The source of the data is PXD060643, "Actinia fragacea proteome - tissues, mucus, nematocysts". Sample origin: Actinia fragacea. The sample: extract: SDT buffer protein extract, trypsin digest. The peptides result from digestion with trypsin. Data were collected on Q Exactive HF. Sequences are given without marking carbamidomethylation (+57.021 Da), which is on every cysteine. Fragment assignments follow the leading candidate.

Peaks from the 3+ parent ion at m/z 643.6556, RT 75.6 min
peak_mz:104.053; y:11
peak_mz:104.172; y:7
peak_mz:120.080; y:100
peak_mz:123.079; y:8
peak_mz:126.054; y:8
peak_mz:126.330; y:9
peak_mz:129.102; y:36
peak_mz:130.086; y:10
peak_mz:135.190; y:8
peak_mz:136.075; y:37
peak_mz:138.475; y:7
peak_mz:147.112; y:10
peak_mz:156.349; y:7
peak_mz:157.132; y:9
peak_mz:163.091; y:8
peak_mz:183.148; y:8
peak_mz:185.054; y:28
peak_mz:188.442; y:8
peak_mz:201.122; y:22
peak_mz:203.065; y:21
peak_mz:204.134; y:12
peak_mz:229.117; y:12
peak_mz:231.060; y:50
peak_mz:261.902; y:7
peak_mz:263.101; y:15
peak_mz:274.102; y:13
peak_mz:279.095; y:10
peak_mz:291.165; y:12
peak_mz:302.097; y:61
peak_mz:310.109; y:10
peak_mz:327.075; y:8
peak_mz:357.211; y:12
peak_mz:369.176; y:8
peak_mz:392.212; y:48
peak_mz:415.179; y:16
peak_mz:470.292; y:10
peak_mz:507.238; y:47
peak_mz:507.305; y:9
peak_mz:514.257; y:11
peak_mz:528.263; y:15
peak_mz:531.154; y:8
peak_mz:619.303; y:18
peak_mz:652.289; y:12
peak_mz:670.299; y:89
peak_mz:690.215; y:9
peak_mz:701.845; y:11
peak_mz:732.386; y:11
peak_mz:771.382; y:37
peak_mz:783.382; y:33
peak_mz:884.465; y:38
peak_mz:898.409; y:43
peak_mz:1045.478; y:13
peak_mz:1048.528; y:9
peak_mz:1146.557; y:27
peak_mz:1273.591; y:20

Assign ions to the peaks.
{"immonium F": 120.080, "y6": 670.299, "b3": 302.097, "b2": 231.060, "y4": 392.212, "y5": 507.238, "y8": 898.409, "b8": 884.465, "immonium Y": 136.075, "b7": 771.382, "y1-H2O": 129.102, "y7": 783.382, "b10": 1146.557, "internal DI-CO": 201.122, "a2": 203.065, "y11": 1273.591, "b4": 415.179, "internal FD": 263.101, "b5": 528.263, "y9": 1045.478, "a3": 274.102, "y6-H2O": 652.289, "y2": 204.134, "internal LKD": 357.211, "internal DI": 229.117, "y3": 291.165, "y1-NH3": 130.086, "y1": 147.112, "internal YD": 279.095, "internal LLKD": 470.292}

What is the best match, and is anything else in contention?
  DDALLKDIFDLYDTSGK: 0.99